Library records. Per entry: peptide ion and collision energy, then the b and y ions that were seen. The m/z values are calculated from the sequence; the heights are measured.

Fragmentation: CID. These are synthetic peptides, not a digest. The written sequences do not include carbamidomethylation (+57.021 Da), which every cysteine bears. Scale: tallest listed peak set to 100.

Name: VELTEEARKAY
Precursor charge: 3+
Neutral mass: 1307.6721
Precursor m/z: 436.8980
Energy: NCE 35
m/z (Th),intensity %,Ion
182.081,1,y1
229.118,22,b2
253.118,1,y2
269.161,1,y4++
304.679,5,y5++
342.202,2,b3
369.201,2,y6++
381.213,1,y3
443.250,1,b4
484.246,17,y8++
528.788,1,b9++
537.314,1,y4
540.788,100,y9++
564.306,1,b10++
572.293,1,b5
605.309,19,y10++
608.352,1,y5
701.335,1,b6
737.394,1,y6
772.372,1,b7
866.437,1,y7
967.484,1,y8

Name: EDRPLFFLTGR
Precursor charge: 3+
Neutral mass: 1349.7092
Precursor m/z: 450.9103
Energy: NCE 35
m/z (Th),intensity %,Ion
167.098,1,y3++
175.119,3,y1
201.093,1,b3++
223.640,14,y4++
232.140,25,y2
245.077,1,b2
249.619,1,b4++
297.174,60,y5++
306.161,1,b5++
333.188,100,y3
370.708,40,y6++
379.695,11,b6++
401.178,1,b3
427.250,1,y7++
446.272,17,y4
453.229,2,b7++
475.777,1,y8++
498.231,1,b4
509.771,31,b8++
553.827,1,y9++
560.295,15,b9++
588.806,1,b10++
593.341,84,y5
611.315,7,b5
611.341,7,y10++
740.409,73,y6
758.383,17,b6
853.493,1,y7
905.452,7,b7
950.546,1,y8
1018.536,1,b8

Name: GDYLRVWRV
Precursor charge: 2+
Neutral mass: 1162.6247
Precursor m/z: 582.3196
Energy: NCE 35
m/z (Th),intensity %,Ion
274.187,1,y2
280.171,1,y4++
303.156,1,b5++
336.119,2,b3
358.222,1,y5++
445.730,1,b7++
449.203,1,b4
460.267,2,y3
496.295,100,y7++
523.780,12,b8++
553.809,5,y8++
559.335,5,y4
605.304,1,b5
704.373,2,b6
715.436,1,y5
890.452,2,b7
991.584,1,y7
1046.553,1,b8

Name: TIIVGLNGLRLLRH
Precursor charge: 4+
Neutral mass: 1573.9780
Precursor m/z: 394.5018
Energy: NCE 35
m/z (Th),intensity %,Ion
142.425,1,y3+++
156.077,2,y1
180.120,1,y4+++
213.135,10,y3++
215.139,16,b2
232.154,1,y5+++
269.849,1,y6+++
288.856,1,y7+++
326.870,15,y8+++
328.223,4,b3
347.727,1,y5++
364.565,4,y9+++
383.572,4,y10+++
404.269,2,y6++
416.595,11,y11+++
425.262,1,y3
427.292,2,b4
432.780,22,y7++
454.289,100,y12+++
473.977,1,b13+++
484.313,14,b5
489.801,32,y8++
491.984,2,y13+++
519.327,1,b10++
538.346,1,y4
546.343,2,y9++
574.854,56,y10++
575.869,3,b11++
597.397,2,b6
624.388,6,y11++
632.411,1,b12++
680.930,1,y12++
710.462,1,b13++
768.461,1,b8
881.545,1,b9

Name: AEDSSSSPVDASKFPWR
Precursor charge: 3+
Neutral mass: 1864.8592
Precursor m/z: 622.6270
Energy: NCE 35
m/z (Th),intensity %,Ion
175.119,1,y1
181.103,1,y2++
201.087,5,b2
303.163,1,y4++
316.114,4,b3
361.198,1,y2
367.211,1,y5++
403.146,3,b4
410.727,1,y6++
446.245,1,y7++
458.251,1,y3
490.178,3,b5
503.759,1,y8++
553.293,1,y9++
577.210,2,b6
601.819,10,y10++
605.319,7,y4
631.281,1,b13++
645.336,7,y11++
664.242,1,b7
688.852,26,y12++
704.815,1,b14++
732.367,10,y13++
733.414,15,y5
761.295,1,b8
775.884,23,y14++
820.446,1,y6
833.397,100,y15++
846.381,1,b16++
891.484,1,y7
897.918,1,y16++
975.390,1,b10
1006.510,1,y8
1046.427,1,b11
1105.579,1,y9
1133.459,1,b12
1202.632,1,y10
1261.554,1,b13
1289.664,1,y11

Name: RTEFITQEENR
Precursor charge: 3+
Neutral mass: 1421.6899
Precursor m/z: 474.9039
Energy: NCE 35
m/z (Th),intensity %,Ion
145.085,1,y2++
175.119,3,y1
194.103,1,b3++
209.606,1,y3++
258.156,3,b2
274.127,8,y4++
289.162,13,y2
324.179,21,b5++
338.156,34,y5++
374.703,99,b6++
387.199,5,b3
388.680,100,y6++
418.204,53,y3
438.732,16,b7++
445.222,5,y7++
503.254,45,b8++
518.757,2,y8++
534.267,41,b4
547.247,71,y4
567.775,14,b9++
583.278,1,y9++
624.796,7,b10++
633.802,1,y10++
647.351,100,b5
675.306,45,y5
748.399,23,b6
776.353,26,y6
876.457,5,b7
889.437,1,y7
1005.500,1,b8
1134.543,1,b9

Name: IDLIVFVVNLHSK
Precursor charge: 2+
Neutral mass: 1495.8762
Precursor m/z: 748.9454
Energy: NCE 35
m/z (Th),intensity %,Ion
229.118,4,b2
234.145,4,y2
342.202,30,b3
349.203,2,y6++
371.204,7,y3
455.286,14,b4
472.272,2,y8++
484.288,7,y4
521.806,5,y9++
554.355,13,b5
578.348,9,y10++
598.331,29,y5
632.377,2,b11++
634.890,17,y11++
675.893,3,b12++
692.403,9,y12++
697.399,45,y6
701.423,14,b6
796.468,34,y7
800.492,11,b7
899.560,8,b8
943.536,100,y8
1013.603,4,b9
1042.604,76,y9
1126.687,7,b10
1155.688,9,y10
1263.746,14,b11
1268.772,2,y11
1350.778,5,b12
1383.799,1,y12

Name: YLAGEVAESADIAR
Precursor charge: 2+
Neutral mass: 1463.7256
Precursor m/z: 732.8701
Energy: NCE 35
m/z (Th),intensity %,Ion
246.156,2,y2
277.155,7,b2
348.192,4,b3
359.240,4,y3
381.193,1,y7++
405.213,3,b4
466.246,1,y9++
474.267,7,y4
530.767,3,y10++
534.256,4,b5
545.304,8,y5
559.278,4,y11++
594.796,20,y12++
632.336,36,y6
633.324,26,b6
651.338,4,y13++
704.361,10,b7
761.379,27,y7
832.416,100,y8
833.404,34,b8
920.436,3,b9
931.484,12,y9
991.473,3,b10
1060.527,12,y10
1106.500,3,b11
1117.548,21,y11
1188.585,29,y12
1219.584,4,b12
1290.621,2,b13
1301.670,1,y13

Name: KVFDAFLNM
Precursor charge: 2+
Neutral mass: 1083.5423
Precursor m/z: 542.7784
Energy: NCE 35
m/z (Th),intensity %,Ion
150.058,1,y1
228.171,12,b2
264.101,47,y2
281.155,1,b5++
354.689,1,b6++
375.239,21,b3
377.185,31,y3
411.231,14,b7++
468.253,43,b8++
490.266,15,b4
524.254,53,y4
561.303,45,b5
595.291,8,y5
708.372,60,b6
710.318,15,y6
821.456,100,b7
857.386,7,y7
935.499,66,b8
956.455,1,y8

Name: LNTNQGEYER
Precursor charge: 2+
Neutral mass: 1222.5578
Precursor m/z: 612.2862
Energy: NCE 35
m/z (Th),intensity %,Ion
175.119,3,y1
228.134,29,b2
304.162,13,y2
327.148,1,y5++
329.182,12,b3
391.177,1,y6++
443.225,9,b4
448.199,2,y7++
467.225,52,y3
498.723,31,y8++
555.744,23,y9++
571.283,28,b5
596.267,13,y4
628.305,1,b6
653.289,97,y5
757.348,8,b7
781.348,38,y6
895.390,45,y7
920.411,4,b8
996.438,100,y8
1049.453,7,b9
1110.481,4,y9

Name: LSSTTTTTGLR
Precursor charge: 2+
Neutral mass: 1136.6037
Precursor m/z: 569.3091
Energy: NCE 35
m/z (Th),intensity %,Ion
175.119,7,y1
201.123,18,b2
288.155,6,b3
288.203,6,y2
345.224,20,y3
375.211,3,y7++
389.203,5,b4
425.735,3,y8++
446.272,28,y4
469.251,18,y9++
490.251,14,b5
512.767,10,y10++
547.320,54,y5
591.298,3,b6
648.367,77,y6
692.346,4,b7
749.415,83,y7
793.394,4,b8
850.415,52,b9
850.463,52,y8
937.495,100,y9
963.499,9,b10
1024.527,25,y10

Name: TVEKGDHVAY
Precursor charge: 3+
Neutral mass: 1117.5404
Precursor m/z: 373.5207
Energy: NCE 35
m/z (Th),intensity %,Ion
182.081,30,y1
201.123,25,b2
245.126,1,y4++
253.118,7,y2
258.145,1,b5++
302.640,1,y5++
315.658,1,b6++
330.166,2,b3
331.151,2,y6++
352.187,3,y3
384.188,6,b7++
395.198,2,y7++
433.722,13,b8++
459.719,100,y8++
469.241,68,b9++
489.246,1,y4
509.254,19,y9++
515.282,1,b5
604.273,1,y5
630.309,1,b6
661.294,1,y6
767.368,2,b7
789.389,1,y7

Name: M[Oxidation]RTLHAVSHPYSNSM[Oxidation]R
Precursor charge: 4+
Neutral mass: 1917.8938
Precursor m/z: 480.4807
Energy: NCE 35
m/z (Th),intensity %,Ion
175.119,1,y1
203.099,1,b3++
205.097,1,y3++
219.116,1,b5+++
259.641,1,b4++
262.118,3,y4++
304.144,1,b2
305.634,2,y5++
322.154,1,y2
328.171,12,b5++
350.515,3,b9+++
363.689,6,b6++
382.866,2,b10+++
398.517,10,y10+++
405.191,3,b3
409.186,2,y3
413.224,5,b7++
422.196,2,y11+++
435.692,100,y7++
437.221,17,b11+++
456.740,10,b8++
466.231,11,b12+++
467.882,11,y12+++
504.222,3,y8++
504.246,3,b13+++
505.577,1,y13+++
518.276,10,b4
523.229,3,y4
525.269,39,b9++
533.256,2,b14+++
547.738,7,y9++
573.795,1,b10++
582.268,3,b15+++
591.293,4,y15+++
597.272,8,y10++
610.261,31,y5
632.791,28,y11++
655.327,10,b11++
655.334,10,b5
701.320,1,y12++
726.372,1,b6
755.865,1,b13++
773.325,5,y6
799.381,1,b14++
808.386,1,y14++
825.440,6,b7
870.377,3,y7
912.472,4,b8
1049.531,1,b9